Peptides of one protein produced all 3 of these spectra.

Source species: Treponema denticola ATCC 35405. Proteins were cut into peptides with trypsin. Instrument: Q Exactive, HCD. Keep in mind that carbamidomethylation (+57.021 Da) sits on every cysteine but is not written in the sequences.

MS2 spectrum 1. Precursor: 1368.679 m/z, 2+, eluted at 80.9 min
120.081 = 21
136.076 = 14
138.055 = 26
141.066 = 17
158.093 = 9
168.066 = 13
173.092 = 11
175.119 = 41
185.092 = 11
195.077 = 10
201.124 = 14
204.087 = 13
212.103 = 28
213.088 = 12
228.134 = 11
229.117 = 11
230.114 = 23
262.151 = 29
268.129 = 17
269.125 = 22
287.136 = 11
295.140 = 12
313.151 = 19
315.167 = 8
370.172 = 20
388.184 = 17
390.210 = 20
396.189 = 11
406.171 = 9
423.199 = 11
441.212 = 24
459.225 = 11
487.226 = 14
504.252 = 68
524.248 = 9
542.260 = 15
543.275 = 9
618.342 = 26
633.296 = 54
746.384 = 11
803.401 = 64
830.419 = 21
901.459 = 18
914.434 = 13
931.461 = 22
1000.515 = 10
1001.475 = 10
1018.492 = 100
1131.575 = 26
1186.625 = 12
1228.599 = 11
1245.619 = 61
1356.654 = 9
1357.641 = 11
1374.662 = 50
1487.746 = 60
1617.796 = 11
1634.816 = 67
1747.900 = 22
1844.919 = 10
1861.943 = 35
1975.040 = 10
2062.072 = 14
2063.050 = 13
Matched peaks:
* 120.081 = immonium F
* 141.066 = b2-H2O
* 158.093 = y1-NH3
* 173.092 = int. TA
* 175.119 = y1
* 201.124 = int. SL
* 212.103 = int. TQ-H2O
* 228.134 = int. LN
* 230.114 = int. TQ
* 262.151 = y2
* 269.125 = b3-H2O
* 287.136 = b3
* 315.167 = int. SLN
* 370.172 = b4-H2O
* 388.184 = b4
* 390.210 = y3
* 441.212 = b5-H2O
* 459.225 = b5
* 487.226 = y4-NH3
* 504.252 = y4
* 542.260 = b6-H2O
* 633.296 = y5
* 746.384 = y6
* 803.401 = y7
* 914.434 = y8-NH3
* 931.461 = y8
* 1001.475 = y9-NH3
* 1018.492 = y9
* 1131.575 = y10
* 1228.599 = y11-NH3
* 1245.619 = y11
* 1356.654 = y12-H2O
* 1357.641 = y12-NH3
* 1374.662 = y12
* 1487.746 = y13
* 1617.796 = y14-NH3
* 1634.816 = y14
* 1747.900 = y15
* 1844.919 = y16-NH3
* 1861.943 = y16
* 1975.040 = y17
* 2062.072 = y18
Candidates, best first:
1. GTQTATDSLNLFLENISQGIENQSR	99%

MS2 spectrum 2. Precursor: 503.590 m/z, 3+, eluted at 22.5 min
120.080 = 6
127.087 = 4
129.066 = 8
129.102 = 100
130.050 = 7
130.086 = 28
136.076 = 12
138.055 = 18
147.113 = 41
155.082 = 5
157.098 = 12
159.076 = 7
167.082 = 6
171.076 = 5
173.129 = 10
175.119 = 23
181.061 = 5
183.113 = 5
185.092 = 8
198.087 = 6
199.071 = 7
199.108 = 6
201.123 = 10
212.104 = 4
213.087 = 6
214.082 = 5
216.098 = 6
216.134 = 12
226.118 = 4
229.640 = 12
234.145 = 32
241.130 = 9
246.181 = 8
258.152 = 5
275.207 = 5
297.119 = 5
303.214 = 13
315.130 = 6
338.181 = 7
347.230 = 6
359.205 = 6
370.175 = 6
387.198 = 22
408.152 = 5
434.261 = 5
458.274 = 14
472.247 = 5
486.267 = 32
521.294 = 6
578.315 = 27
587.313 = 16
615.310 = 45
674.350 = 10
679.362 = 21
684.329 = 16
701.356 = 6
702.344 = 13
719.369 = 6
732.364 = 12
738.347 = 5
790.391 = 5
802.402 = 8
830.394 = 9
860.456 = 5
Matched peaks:
* 129.102 = y1-H2O
* 130.086 = y1-NH3
* 147.113 = y1
* 159.076 = int. TG
* 173.129 = int. SI-CO
* 183.113 = int. SI-H2O
* 198.087 = int. SQ-H2O
* 201.123 = int. SI
* 216.098 = int. SQ
* 216.134 = y2-H2O
* 234.145 = y2
* 241.130 = b2-NH3
* 347.230 = y3
* 359.205 = a3
* 370.175 = b3-NH3
* 387.198 = b3
* 434.261 = y4
* 458.274 = a4
* 486.267 = b4
* 521.294 = y5
* 578.315 = y6
* 587.313 = a5
* 615.310 = b5
* 674.350 = a6
* 679.362 = y7
* 684.329 = b6-H2O
* 702.344 = b6
* 790.391 = y8-NH3
* 802.402 = a7
* 830.394 = b7
Candidates, best first:
1. TREVESQTGSSISK	99%

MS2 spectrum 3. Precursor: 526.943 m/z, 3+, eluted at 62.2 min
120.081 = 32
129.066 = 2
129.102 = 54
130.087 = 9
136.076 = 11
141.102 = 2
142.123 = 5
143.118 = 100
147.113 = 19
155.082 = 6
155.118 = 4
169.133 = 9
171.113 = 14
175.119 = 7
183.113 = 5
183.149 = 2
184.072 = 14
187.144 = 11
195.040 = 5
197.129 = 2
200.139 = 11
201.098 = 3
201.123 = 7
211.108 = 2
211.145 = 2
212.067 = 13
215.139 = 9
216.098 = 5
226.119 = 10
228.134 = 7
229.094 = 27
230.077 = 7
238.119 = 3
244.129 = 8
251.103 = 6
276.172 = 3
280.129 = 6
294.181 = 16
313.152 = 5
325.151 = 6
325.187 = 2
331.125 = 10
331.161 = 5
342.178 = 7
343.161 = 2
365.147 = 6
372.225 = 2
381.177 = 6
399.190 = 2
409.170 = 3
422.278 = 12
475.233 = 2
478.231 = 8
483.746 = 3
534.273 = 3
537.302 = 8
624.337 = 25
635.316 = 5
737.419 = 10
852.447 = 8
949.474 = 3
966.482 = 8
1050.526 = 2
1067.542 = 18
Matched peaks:
* 120.081 = immonium F
* 129.102 = y1-H2O
* 130.087 = y1-NH3
* 143.118 = a2
* 147.113 = y1
* 171.113 = b2
* 183.113 = int. LS-H2O
* 187.144 = int. LT-CO
* 197.129 = int. LT-H2O
* 200.139 = int. LN-CO
* 201.098 = int. NN-CO
* 201.123 = int. LS
* 215.139 = int. LT
* 216.098 = int. TN
* 228.134 = int. LN
* 229.094 = int. NN
* 230.077 = int. ND
* 244.129 = int. DK
* 276.172 = y2-H2O
* 294.181 = y2
* 313.152 = int. SDK-H2O
* 331.125 = int. TND
* 331.161 = int. SDK
* 342.178 = int. LNN
* 343.161 = int. NDL
* 422.278 = y3
* 475.233 = y8-NH3^2
* 478.231 = int. SDKF
* 483.746 = y8^2
* 534.273 = y9^2
* 537.302 = y4
* 624.337 = y5
* 737.419 = y6
* 852.447 = y7
* 949.474 = y8-NH3
* 966.482 = y8
* 1050.526 = y9-NH3
* 1067.542 = y9
Candidates, best first:
1. GLNNLTNDLSDKFK	99%

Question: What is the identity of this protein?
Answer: Methyl-accepting transducer domain-containing protein (TDE_2585, Q73K32).

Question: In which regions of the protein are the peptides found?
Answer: GTQTATDSLNLFLENISQGIENQSR (495-519), GLNNLTNDLSDKFK (530-543), TREVESQTGSSISK (755-768).

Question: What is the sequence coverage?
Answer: 7% of the protein: 53 of 775 residues.